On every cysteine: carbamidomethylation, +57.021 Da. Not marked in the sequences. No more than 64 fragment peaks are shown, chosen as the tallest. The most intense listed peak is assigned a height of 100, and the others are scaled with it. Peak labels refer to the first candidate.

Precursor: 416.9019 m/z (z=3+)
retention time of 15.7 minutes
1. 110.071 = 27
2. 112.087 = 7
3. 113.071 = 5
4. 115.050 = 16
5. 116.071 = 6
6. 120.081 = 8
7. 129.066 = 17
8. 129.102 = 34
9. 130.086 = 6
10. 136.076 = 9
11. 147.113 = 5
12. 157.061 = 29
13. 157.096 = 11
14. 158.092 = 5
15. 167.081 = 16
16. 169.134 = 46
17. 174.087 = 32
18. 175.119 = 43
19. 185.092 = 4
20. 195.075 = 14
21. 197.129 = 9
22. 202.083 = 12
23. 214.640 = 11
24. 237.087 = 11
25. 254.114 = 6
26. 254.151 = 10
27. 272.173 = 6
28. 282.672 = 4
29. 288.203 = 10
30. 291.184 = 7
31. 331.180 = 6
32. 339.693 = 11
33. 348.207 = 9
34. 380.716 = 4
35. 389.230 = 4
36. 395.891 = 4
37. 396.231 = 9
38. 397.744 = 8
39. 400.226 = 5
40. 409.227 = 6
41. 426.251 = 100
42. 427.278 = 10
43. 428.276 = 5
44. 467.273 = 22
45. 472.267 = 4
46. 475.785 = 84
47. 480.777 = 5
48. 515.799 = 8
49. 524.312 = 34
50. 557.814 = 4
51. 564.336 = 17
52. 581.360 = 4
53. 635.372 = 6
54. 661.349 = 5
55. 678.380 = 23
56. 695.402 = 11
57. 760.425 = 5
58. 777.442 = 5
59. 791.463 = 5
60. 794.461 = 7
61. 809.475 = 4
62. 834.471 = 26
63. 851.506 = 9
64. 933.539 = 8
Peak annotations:
175.12 → y1
288.20 → y2
581.36 → y4
291.18 → y4^2
695.40 → y5
348.21 → y5^2
794.46 → y6
397.74 → y6^2
851.51 → y7
426.25 → y7^2
475.79 → y8^2
524.31 → y9^2
202.08 → b2
158.09 → y1-17
427.28 → y3-17
564.34 → y4-17
282.67 → y4-17^2
678.38 → y5-17
339.69 → y5-17^2
777.44 → y6-17
389.23 → y6-17^2
834.47 → y7-17
933.54 → y8-17
467.27 → y8-17^2
515.80 → y9-17^2
174.09 → a2
129.10 → VG-28 internal
157.10 → VG internal
167.08 → SP-18 internal
169.13 → PV-28 internal
185.09 → SP internal
197.13 → PV internal
254.15 → PVG internal
110.07 → immonium H
112.09 → immonium R-17
Assignment: NSPVGVNHRLR
Assignment confidence: almost certain, 99%
PTMs: none
Precursor mass error: -0.7 ppm
Matched intensity: 75%
Bonds covered: 8 of 10
Residues the ladder does not order: N1-S2, H8-R9

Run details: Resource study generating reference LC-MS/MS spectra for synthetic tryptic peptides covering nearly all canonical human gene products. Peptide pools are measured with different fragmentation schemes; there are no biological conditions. Frag. method: HCD. The peptides are synthetic standards.